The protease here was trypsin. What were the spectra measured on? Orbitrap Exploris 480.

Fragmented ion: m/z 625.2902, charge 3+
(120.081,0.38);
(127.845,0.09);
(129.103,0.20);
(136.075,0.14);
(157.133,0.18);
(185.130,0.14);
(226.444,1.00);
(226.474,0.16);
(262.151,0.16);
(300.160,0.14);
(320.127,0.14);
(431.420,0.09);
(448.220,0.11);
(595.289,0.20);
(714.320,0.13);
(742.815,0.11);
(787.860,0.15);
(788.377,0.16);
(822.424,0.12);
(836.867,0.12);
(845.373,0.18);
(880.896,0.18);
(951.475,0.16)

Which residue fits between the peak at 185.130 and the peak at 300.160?
Measured gap 115.030 versus residue mass 115.027: a match to aspartate (D).

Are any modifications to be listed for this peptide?
Yes, namely carbamidomethylation on C7.

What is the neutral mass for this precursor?
(m/z − 1.00728) × 3 = 1872.849 Da.

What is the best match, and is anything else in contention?
IADFGMC[Carbamidomethyl]KENIFGESR, probability 99%

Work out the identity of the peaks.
{"immonium F": 120.081, "y5+": 595.289, "y14++": 845.373, "a2+": 157.133, "y15++": 880.896, "y8+": 951.475, "y2+": 262.151, "y13++": 787.860, "b3+": 300.160, "b2+": 185.130, "DFG internal": 320.127, "y12++": 714.320, "y7+": 822.424, "y14-NH3++": 836.867, "y4+": 448.220}

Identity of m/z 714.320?
m/z 714.320 is labelled y12++, which refers to the last 12 residues (GMCKENIFGESR), charge 2+.

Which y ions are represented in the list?
y2, y4, y5, y7, y8, y12, y13, y14 and y15.